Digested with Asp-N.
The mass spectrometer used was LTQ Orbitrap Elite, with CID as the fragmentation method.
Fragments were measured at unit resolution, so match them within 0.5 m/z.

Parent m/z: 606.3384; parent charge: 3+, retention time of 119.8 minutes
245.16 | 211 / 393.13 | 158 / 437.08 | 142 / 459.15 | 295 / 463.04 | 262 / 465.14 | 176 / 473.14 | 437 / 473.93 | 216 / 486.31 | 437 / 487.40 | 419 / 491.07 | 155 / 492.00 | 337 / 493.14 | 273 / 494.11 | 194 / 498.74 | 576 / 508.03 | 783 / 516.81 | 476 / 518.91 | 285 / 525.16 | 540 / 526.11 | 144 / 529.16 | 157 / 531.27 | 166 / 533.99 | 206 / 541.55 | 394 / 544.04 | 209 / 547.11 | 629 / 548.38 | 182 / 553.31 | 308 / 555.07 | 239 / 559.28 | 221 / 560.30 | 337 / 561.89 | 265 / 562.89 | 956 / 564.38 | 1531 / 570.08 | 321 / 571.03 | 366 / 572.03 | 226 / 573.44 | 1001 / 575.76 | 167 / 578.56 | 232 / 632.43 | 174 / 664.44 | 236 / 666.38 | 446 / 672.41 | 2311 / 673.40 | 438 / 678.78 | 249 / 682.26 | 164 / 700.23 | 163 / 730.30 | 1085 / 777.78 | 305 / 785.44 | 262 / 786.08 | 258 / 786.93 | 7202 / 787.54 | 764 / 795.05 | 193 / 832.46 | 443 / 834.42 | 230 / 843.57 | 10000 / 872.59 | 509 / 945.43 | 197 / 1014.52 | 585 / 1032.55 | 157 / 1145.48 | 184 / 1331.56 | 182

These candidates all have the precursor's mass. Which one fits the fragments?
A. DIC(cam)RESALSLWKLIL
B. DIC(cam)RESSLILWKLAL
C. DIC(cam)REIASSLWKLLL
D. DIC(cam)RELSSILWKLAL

A
Ion types: b and y; matched: 23 for A, 4 for B, 21 for C and 4 for D.

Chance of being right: 99%
Assigned peaks: 245.16 y(2), 486.31 y(4), 672.41 y(5), 785.44 y(6), 872.59 y(7), 832.46 b(7), 945.43 b(8), 473.14 b(8)++, 1032.55 b(9), 516.81 b(9)++, 573.44 b(10)++, 666.38 b(11)++, 730.30 b(12)++, 786.93 b(13)++, 843.57 b(14)++, 562.89 b(14)+++, 1014.52 b(9)-H2O, 564.38 b(10)-H2O++, 673.40 y(5) isotope